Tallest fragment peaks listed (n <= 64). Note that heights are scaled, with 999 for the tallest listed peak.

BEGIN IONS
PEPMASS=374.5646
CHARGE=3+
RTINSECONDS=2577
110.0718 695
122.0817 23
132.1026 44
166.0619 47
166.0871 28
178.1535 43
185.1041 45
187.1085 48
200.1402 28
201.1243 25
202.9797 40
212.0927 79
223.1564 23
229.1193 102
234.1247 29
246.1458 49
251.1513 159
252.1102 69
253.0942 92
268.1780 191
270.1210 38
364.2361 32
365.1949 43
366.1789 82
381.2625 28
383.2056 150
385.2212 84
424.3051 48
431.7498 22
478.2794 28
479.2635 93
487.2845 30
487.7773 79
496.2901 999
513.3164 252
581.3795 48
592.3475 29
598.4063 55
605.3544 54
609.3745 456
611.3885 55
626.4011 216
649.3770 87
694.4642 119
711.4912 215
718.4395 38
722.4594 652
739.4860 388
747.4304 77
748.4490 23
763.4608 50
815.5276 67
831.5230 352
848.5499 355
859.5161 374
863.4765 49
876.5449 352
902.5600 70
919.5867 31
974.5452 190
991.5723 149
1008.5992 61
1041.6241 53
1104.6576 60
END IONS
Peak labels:
496.29  y4
110.07  H immonium
722.46  b6-NH3
609.37  y5
739.49  b6
859.52  b7-NH3
848.55  a7
876.54  b7
513.32  b4
626.40  b5
711.49  a6
268.18  b2-NH3
251.15  IH internal
383.21  y3
229.12  y2-NH3
479.26  y4-NH3
385.22  RID internal
366.18  y3-NH3
252.11  HN internal
598.41  a5
246.15  y2
132.10  y1
365.19  y3-H2O
364.24  IIH internal
487.28  b8-NH3++
592.35  y5-NH3
381.26  b3-NH3
478.28  y4-H2O
223.16  IH-CO internal
Call: KRIDIIHNL
Chance of being right: 0.99
Chemical formula: C50H88N16O13; Explained intensity: 73%; Bonds covered: 5 of 8; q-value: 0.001; From protein: YEATS domain-containing protein 2 (YEATS2, Q9ULM3); Observed mass: 1120.672 Da; Stretches of unproven order: K1-D4

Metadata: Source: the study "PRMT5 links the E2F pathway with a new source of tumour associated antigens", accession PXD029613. The specimen is from Homo sapiens. Sample conditions: strain: HCT116; material: colon cancer cells. No protease was used to prepare these peptides. MS used: Orbitrap Fusion Lumos.